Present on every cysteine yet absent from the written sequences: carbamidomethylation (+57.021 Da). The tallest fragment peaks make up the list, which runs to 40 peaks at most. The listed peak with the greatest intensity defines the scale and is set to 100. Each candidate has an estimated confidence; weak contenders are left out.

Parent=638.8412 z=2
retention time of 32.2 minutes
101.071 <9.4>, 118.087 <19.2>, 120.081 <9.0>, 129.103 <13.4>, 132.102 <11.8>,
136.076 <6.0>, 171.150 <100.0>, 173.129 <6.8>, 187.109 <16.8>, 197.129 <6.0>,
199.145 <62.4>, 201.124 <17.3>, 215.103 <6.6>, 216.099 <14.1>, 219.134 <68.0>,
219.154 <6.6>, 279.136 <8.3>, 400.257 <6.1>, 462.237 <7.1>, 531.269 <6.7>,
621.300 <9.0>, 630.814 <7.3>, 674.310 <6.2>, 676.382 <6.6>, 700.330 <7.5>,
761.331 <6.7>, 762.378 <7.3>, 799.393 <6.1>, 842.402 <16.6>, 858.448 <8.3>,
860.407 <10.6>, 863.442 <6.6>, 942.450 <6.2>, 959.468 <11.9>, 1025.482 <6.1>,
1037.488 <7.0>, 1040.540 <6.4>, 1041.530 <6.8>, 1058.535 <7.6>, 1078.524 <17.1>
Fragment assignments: 118.087 is y(1) +V; 219.134 is y(2) +T; 863.442 is y(8); 1078.524 is y(10) +TN; 199.145 is b(2) +VV; 959.468 is b(9); 1058.535 is b(10) +V; 201.124 is y(2)-H2O; 531.269 is y(10)-NH3(2+); 942.450 is b(9)-NH3; 1040.540 is b(10)-H2O; 1041.530 is b(10)-NH3; 171.150 is a(2); 187.109 is internal SV
Sequence: VVTNTNDKSVTV
Reliability: 0.80
Measured neutral mass: 1275.668 Da

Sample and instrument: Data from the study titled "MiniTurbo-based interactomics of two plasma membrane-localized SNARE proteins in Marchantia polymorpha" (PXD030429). The material is from Marchantia polymorpha. Streptavidin or Myc-Trap pulldown, on-bead trypsin digestion, stage-tip desalting; nanoLC C18 (EASY-nLC) coupled to Q Exactive (Plus), DDA Top10/Top15 HCD. enzyme=trypsin. Precursors were fragmented using HCD; instrument: Q Exactive.